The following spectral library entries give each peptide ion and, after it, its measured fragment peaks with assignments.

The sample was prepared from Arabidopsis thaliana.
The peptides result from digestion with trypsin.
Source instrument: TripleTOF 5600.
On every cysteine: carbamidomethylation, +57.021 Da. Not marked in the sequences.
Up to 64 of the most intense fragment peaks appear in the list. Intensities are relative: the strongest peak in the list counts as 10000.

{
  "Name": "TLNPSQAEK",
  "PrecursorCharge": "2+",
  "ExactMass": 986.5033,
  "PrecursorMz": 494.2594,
  "data": [[123.9952, 300], [178.0573, 492], [187.1445, 3828, "a2"], [210.0266, 2634], [215.1397, 2250, "b2"], [223.0540, 351], [252.0367, 936], [264.0692, 479], [265.0224, 354], [276.1560, 300, "y2"], [283.0256, 843], [295.1358, 567], [314.0999, 300], [329.1873, 1053, "b3"], [347.1799, 301], [361.1277, 338], [370.1701, 421], [377.1613, 301], [385.9953, 300], [393.1927, 440], [397.0322, 354], [409.1976, 632], [414.1528, 600], [440.1753, 162], [457.2151, 370], [458.2606, 444], [460.2023, 397], [475.2621, 423], [476.0588, 703], [476.7142, 300], [477.1995, 371], [498.2382, 562], [513.2338, 913, "int(PSQAE)"], [519.0869, 319], [531.2750, 282], [562.2838, 721, "y5"], [576.2350, 230], [610.2372, 211], [623.3080, 212, "b6-H2O"], [627.2647, 281], [641.3480, 632], [657.3235, 213], [659.3331, 7207, "y6"], [661.3076, 421], [711.3676, 284], [755.3716, 424, "y7-H2O"], [756.3479, 492, "y7-NH3"], [772.4222, 178], [773.3774, 10000, "y7"], [773.3906, 773], [784.3499, 632], [798.4201, 159], [841.4031, 319, "b8"], [853.4009, 351], [886.4348, 211], [897.4336, 983], [969.5027, 379], [987.5135, 2502, "prec"]]
}
Posterior probability: 98%

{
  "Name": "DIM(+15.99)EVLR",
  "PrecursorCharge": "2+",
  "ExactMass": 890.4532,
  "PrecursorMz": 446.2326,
  "data": [[133.0767, 419], [147.0599, 544], [148.0710, 591], [173.1267, 416], [175.1247, 665], [185.0880, 438], [201.1245, 5415, "a2"], [208.0257, 417], [226.1072, 416], [229.1210, 2188, "b2"], [266.1414, 499], [271.1597, 710], [277.1061, 750], [288.2045, 765, "y2"], [289.1263, 438], [295.0105, 665], [300.1739, 650], [312.1577, 605, "b3-CH4SO"], [324.9828, 416], [325.9930, 665], [332.1777, 954, "y5++"], [339.1479, 606], [341.0172, 3127], [342.0174, 7031], [349.1230, 417], [360.0265, 757], [376.1554, 1348, "b3"], [387.2720, 2064, "y3"], [388.7245, 757, "y6++"], [411.2171, 605], [428.0271, 606], [429.2349, 2196], [430.0855, 3486], [498.2976, 416, "y4-H2O"], [505.1997, 416, "b4"], [516.3158, 6089, "y4"], [522.2549, 250], [541.3364, 272], [547.3207, 250], [572.3409, 938], [582.3378, 461], [599.3528, 4409, "y5-CH4SO"], [627.3466, 416], [645.3237, 416], [663.3464, 10000, "y5"], [673.3776, 440], [691.3733, 915], [706.2739, 166], [709.3885, 166], [717.0596, 501], [717.3469, 166, "b6"], [722.4194, 1121], [726.4264, 166], [743.4313, 3750], [785.4254, 499], [786.4219, 1855], [827.4615, 416], [870.5420, 1681], [873.4343, 439], [892.4599, 670], [1060.5032, 250]]
}
Posterior probability: 99%